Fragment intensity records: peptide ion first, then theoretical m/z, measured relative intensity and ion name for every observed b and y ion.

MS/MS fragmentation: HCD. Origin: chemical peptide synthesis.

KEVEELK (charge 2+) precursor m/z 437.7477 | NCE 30
147.113	657	y1
258.145	91	b2
260.197	661	y2
357.213	57	b3
389.239	116	y3
486.256	61	b4
518.282	200	y4
615.298	187	b5
617.350	672	y5
728.383	293	b6
746.393	999	y6

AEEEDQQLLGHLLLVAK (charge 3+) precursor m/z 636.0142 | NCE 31
147.113	341	y1
201.087	999	b2
218.150	318	y2
317.218	178	y3
330.130	119	b3
425.779	209	y8^2
430.302	133	y4
482.321	185	y9^2
538.863	124	y10^2
543.386	97	y5
724.435	537	y13^2
788.956	341	y14^2
850.551	283	y8
853.478	924	y15^2
917.999	111	y16^2
963.635	267	y9

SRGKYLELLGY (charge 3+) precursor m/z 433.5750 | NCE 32
182.081	999	y1
239.103	420	y2
244.140	58	b2
296.664	18	b5^2
353.206	29	b6^2
417.727	147	b7^2
429.257	39	b4
465.271	35	y4
474.269	239	b8^2
530.811	22	b9^2
592.320	90	b5
705.404	138	b6
834.447	197	b7
947.531	105	b8

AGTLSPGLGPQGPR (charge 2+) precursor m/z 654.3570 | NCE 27
129.066	3	b2
175.119	4	y1
230.114	181	b3
272.172	19	y2
329.193	45	y3
343.198	52	b4
362.709	4	y7^2
391.219	3	y8^2
430.230	188	b5
439.746	443	y9^2
457.252	3	y4
483.262	184	y10^2
527.282	10	b6
539.804	12	y11^2
554.305	72	y5
584.304	9	b7
590.328	8	y12^2
611.326	209	y6
618.838	3	y13^2
697.388	26	b8
724.410	29	y7
754.409	9	b9
781.432	69	y8
851.462	1	b10
878.484	999	y9
965.516	295	y10
979.521	5	b11
1036.542	1	b12
1078.600	23	y11
1179.648	1	y12